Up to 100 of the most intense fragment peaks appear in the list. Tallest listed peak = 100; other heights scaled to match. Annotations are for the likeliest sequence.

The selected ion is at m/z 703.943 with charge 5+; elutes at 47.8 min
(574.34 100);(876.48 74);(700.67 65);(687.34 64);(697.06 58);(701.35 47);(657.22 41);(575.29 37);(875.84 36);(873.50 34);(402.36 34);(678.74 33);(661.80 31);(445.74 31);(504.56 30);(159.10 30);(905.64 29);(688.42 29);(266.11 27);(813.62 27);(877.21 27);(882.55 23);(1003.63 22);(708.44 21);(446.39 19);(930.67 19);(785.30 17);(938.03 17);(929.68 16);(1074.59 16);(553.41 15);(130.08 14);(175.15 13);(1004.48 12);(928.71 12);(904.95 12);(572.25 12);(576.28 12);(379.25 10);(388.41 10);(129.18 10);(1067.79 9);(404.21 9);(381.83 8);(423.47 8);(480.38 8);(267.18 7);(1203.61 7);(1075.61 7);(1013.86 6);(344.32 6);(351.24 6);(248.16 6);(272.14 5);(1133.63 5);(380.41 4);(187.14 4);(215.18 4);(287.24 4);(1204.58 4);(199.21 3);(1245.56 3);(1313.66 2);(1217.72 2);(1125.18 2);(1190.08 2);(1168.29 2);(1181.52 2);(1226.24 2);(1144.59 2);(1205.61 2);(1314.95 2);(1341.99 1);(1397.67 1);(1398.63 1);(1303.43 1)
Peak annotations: 129.18: b2, 159.10: imm(W), 175.15: y1, 248.16: b3-H2O, 266.11: b3, 272.14: y2-H2O, 344.32: y6 2+, 351.24: a4, 379.25: b4, 402.36: b8 2+, 404.21: y3, 445.74: b9 2+, 480.38: b5, 553.41: b15 3+, 574.34: y5, 575.29: y5 isotope, 687.34: y6, 688.42: y6 isotope, 700.67: precursor-H2O 5+, 785.30: b8-H2O, 873.50: y7, 876.48: y22 3+, 877.21: b16-H2O 2+, 1003.63: y17 2+, 1067.79: y18 2+, 1074.59: y9, 1075.61: y9 isotope, 1203.61: y10, 1204.58: y10 isotope, 1245.56: b12, 1397.67: y12, 1398.63: y12 isotope
Sequence: AGHLTSVHSPEEHKFINSFGHENSWIGLNDR, 99%
Elemental formula: C155H227N47O48
Calculated mass: 3514.6767 Da
Intensity explained: 54%
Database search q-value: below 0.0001
Protein: Neurocan core protein (Ncan, P55066)
Position in protein: 1072-1102
Species: Mus musculus
Measured neutral mass: 3514.679 Da

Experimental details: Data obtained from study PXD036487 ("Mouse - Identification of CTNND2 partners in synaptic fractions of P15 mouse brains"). The sample was prepared from Mus musculus. Sample details: strain: Swiss; material: brain synaptic membrane fraction; time: postnatal day 15. The digestion used trypsin. Acquisition details: instrument Orbitrap Fusion, fragmentation HCD. Expect fragment mass errors of up to 0.5 m/z.